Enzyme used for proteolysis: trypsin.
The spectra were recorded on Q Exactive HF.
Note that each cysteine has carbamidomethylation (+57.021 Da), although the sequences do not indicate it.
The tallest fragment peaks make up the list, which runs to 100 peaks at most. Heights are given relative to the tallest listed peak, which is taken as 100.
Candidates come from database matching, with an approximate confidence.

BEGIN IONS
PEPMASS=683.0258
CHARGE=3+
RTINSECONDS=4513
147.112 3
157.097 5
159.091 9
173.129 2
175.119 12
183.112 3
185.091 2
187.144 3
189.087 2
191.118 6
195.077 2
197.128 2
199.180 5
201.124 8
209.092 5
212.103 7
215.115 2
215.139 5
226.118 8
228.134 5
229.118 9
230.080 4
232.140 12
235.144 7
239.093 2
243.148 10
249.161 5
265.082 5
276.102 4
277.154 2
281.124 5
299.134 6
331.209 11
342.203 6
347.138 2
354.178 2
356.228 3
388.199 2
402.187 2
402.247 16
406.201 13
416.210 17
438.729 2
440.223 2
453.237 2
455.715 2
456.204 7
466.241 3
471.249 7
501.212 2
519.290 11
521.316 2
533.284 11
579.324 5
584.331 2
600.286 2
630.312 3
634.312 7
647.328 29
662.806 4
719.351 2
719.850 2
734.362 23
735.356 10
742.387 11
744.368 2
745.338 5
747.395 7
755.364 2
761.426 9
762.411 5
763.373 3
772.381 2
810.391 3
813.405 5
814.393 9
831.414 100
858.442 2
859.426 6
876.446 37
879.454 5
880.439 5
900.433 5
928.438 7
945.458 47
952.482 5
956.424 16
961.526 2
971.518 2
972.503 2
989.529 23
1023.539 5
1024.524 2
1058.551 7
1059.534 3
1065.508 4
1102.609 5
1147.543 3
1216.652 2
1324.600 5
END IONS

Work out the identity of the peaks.
831.414: y8, 945.458: y9, 876.446: b7, 647.328: y6, 734.362: y7, 989.529: b8, 416.210: y8^2, 402.247: y4, 232.140: y2, 175.119: y1, 519.290: b4, 533.284: y5, 331.209: y3, 243.148: b2, 229.118: int(ID), 761.426: b6, 814.393: y8-NH3, 201.124: int(ID-CO), 226.118: b2-NH3, 928.438: y9-NH3, 212.103: int(NP), 1058.551: y10, 299.134: int(NPS), 859.426: b7-NH3, 342.203: int(IDL), 281.124: int(NPS-H2O), 1102.609: b9, 813.405: y8-H2O, 249.161: int(YL-CO), 157.097: int(VG), 228.134: int(IN), 277.154: int(YL), 501.212: int(PSNMA), 185.091: int(PS), 215.115: y2-NH3, 438.729: b7^2, 971.518: b8-H2O, 388.199: b3-H2O, 972.503: b8-NH3, 1216.652: b10, 858.442: b7-H2O

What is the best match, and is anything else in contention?
- NKYLEIDLINPSNMAVGR [almost certain]

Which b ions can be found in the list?
b2, b4, b6, b7, b8, b9 and b10.

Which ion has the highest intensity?
You are looking at y8 at m/z 831.414, which corresponds to the last 8 residues (PSNMAVGR), charge 1+.

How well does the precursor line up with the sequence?
The error is -0.6 ppm relative to the theoretical m/z of 683.0262.